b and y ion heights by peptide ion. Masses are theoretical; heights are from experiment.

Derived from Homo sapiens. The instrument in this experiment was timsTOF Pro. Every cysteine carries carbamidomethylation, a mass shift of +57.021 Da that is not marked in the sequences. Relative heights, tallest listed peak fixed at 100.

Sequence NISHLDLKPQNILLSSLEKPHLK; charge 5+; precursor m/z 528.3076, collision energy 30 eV
260.197 25 y(2)
494.309 16 y(4)
519.801 52 y(9)++
565.309 100 b(5)
576.343 40 y(10)++
622.404 61 y(5)
632.885 52 y(11)++
751.446 32 y(6)
859.004 57 y(15)++
864.530 32 y(7)
951.562 4 y(8)
979.594 36 y(17)++

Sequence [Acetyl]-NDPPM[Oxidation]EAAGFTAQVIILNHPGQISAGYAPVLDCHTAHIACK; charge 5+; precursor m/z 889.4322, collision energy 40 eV
307.143 5 y(2)
378.181 33 y(3)
549.253 100 y(9)++
628.324 28 y(5)
699.361 50 y(6)
761.369 61 y(13)++
796.887 61 y(14)++
800.408 39 y(7)
906.930 53 y(16)++
937.467 27 y(8)
942.448 32 y(17)++
985.964 54 y(18)++
1212.525 26 y(10)
1237.113 45 b(23)++
1521.730 13 y(13)

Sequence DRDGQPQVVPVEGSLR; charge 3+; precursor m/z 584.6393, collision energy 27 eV
335.151 38 b(6)++
379.214 23 y(7)++
399.180 28 b(7)++
428.748 42 y(8)++
432.257 19 y(4)
444.184 18 b(4)
448.715 38 b(8)++
561.299 20 y(5)
572.242 54 b(5)
590.838 35 y(11)++
660.367 31 y(6)
757.420 100 y(7)
797.354 30 b(7)
856.489 23 y(8)
896.422 26 b(8)
955.557 19 y(9)
995.490 24 b(9)

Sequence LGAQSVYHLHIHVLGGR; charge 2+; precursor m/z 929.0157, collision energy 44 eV
289.162 71 y(3)
638.373 75 y(6)
751.457 100 y(7)
856.431 49 b(8)
888.516 41 y(8)
969.515 29 b(9)
1001.600 79 y(9)
1487.823 8 y(13)

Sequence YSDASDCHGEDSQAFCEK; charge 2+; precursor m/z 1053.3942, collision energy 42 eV
366.130 27 b(3)
436.186 26 y(3)
583.254 100 y(4)
654.292 92 y(5)
799.256 19 b(7)
869.382 21 y(7)
936.315 44 b(8)
1113.452 44 y(9)
1170.473 29 y(10)
1307.532 47 y(11)
1523.534 40 b(14)

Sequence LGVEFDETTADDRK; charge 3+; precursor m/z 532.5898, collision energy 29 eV
303.214 32 y(2)
418.241 18 y(3)
525.739 46 y(9)++
533.268 30 y(4)
599.273 49 y(10)++
604.305 84 y(5)
661.319 35 b(6)
663.794 46 y(11)++
705.353 50 y(6)
741.839 29 y(13)++
806.400 24 y(7)
935.443 31 y(8)
1050.470 100 y(9)
1197.538 35 y(10)
1326.581 39 y(11)

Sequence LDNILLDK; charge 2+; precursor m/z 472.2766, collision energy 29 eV
229.118 38 b(2)
343.161 26 b(3)
375.224 41 y(3)
456.245 64 b(4)
488.308 100 y(4)
601.392 28 y(5)
715.435 25 y(6)
830.462 58 y(7)

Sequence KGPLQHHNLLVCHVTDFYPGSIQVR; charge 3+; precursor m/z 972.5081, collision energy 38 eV
659.383 72 y(6)
756.436 12 y(7)
767.907 100 b(13)++
817.441 52 b(14)++
889.438 50 y(15)++
1138.648 8 b(10)
1181.595 59 y(10)
1196.603 50 y(20)++